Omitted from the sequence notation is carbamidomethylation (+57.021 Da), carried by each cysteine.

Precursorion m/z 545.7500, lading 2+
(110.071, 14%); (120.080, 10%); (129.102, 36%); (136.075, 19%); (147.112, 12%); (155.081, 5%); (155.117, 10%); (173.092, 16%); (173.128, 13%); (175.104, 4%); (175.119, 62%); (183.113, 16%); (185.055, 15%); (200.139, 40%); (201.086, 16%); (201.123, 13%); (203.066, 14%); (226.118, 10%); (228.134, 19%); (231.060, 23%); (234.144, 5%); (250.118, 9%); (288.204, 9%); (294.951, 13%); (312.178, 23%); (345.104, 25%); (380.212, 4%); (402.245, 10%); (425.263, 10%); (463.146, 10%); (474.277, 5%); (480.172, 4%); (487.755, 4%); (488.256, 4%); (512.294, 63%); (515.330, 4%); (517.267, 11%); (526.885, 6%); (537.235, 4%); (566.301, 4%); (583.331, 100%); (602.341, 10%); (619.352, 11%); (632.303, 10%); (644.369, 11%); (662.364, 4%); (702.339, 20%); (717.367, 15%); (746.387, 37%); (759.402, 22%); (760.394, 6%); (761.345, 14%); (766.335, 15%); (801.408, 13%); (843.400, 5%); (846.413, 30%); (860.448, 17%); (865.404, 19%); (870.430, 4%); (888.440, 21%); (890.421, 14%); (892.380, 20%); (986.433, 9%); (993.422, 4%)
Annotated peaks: 175.119: y1 +R, 312.178: y2 +H, 425.263: y3 +L, 512.294: y4 +S, 583.331: y5 +A, 746.387: y6 +Y, 231.060: b2 +DD, 345.104: b3 +N, 566.301: y5-NH3, 203.066: a2, 537.235: p-NH3^2, 173.128: SL-CO internal, 183.113: SL-H2O internal, 201.123: SL internal, 110.071: imm H, 136.075: imm Y
Ranking:
- DDNYASLHR - 0.99
PTMs: none | Molecular formula: C45H67N15O17 | Error: +1.4 ppm | Share of listed intensity explained: 43% | Species: Homo sapiens | Measured neutral mass: 1089.485 Da

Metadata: The analysed material came from Homo sapiens. Ion dissociation was performed by HCD.